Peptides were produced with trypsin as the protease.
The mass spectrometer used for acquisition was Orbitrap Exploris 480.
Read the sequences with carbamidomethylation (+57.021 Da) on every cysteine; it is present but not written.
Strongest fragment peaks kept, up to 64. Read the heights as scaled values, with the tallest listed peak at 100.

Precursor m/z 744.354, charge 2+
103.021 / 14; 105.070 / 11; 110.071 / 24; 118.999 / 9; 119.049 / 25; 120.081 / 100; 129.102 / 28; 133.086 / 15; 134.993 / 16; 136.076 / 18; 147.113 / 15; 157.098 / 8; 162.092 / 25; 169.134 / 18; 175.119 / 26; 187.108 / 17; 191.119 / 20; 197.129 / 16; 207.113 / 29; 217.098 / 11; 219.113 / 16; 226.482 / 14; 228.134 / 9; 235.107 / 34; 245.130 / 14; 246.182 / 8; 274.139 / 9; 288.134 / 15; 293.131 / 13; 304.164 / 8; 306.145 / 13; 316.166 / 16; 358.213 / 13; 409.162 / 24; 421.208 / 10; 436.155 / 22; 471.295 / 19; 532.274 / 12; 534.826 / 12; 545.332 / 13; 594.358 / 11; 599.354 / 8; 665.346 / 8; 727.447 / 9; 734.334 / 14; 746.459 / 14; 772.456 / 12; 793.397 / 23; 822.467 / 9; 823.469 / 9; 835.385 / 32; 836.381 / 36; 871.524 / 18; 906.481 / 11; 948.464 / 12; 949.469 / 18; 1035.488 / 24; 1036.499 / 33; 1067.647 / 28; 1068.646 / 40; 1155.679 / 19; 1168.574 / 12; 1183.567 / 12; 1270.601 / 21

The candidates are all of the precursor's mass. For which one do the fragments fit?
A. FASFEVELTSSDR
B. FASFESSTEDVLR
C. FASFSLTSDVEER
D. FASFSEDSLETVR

Candidate C, FASFSLTSDVEER. Matched b and y ions per candidate: 4 for A, 4 for B, 9 for C and 5 for D.

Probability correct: 99%
Fragment matches: 120.081 [imm. F] | 835.385 [y7] | 175.119 [y1] | 1035.488 [y9] | 191.119 [a2] | 219.113 [b2] | 288.134 [b3-H2O] | 734.334 [y6] | 306.145 [b3] | 532.274 [y4] | 948.464 [y8] | 304.164 [y2]